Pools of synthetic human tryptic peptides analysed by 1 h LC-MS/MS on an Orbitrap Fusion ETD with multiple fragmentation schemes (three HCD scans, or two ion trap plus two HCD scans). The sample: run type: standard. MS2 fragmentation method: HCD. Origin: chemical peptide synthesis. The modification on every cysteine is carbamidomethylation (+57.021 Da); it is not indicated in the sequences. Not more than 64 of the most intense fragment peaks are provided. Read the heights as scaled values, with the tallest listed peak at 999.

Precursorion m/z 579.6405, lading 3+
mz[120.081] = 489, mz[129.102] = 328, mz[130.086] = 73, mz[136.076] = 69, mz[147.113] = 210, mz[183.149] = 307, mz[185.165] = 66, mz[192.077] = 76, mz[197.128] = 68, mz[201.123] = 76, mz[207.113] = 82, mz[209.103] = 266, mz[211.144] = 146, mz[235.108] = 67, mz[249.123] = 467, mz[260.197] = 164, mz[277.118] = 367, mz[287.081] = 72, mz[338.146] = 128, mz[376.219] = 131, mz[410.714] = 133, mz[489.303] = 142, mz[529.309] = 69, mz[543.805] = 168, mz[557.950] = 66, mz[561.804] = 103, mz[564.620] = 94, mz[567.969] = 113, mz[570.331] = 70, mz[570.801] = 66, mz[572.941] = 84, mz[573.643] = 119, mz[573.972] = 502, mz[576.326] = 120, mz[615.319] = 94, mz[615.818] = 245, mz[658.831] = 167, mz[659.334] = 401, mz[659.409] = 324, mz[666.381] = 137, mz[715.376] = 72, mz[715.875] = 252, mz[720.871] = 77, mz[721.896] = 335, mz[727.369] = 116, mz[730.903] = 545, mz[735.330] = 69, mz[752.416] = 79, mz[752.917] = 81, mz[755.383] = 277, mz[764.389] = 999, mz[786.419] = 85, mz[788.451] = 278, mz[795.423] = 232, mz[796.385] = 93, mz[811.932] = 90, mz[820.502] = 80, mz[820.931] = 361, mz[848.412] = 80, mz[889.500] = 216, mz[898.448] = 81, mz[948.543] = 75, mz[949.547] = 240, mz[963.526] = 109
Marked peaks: 147.113 is y1 | 376.219 is y3 | 489.303 is y4 | 659.409 is y6 | 788.451 is y7 | 889.500 is y8 | 666.381 is y12++ | 730.903 is y13++ | 795.423 is y14++ | 277.118 is b2 | 735.330 is b6 | 848.412 is b7 | 129.102 is y1-H2O | 130.086 is y1-NH3 | 721.896 is y13-H2O++ | 786.419 is y14-H2O++ | 249.123 is a2 | 120.081 is imm(F)
Peptide candidates:
1. FEESKNITEGLLTQK (confidence 99%)
PTMs: none
Elemental formula: C76H125N19O27
Share of listed intensity explained: 38%
Bond coverage: 10 of 14
Stretches of unproven order: S4-N6, G10-L11, T13-Q14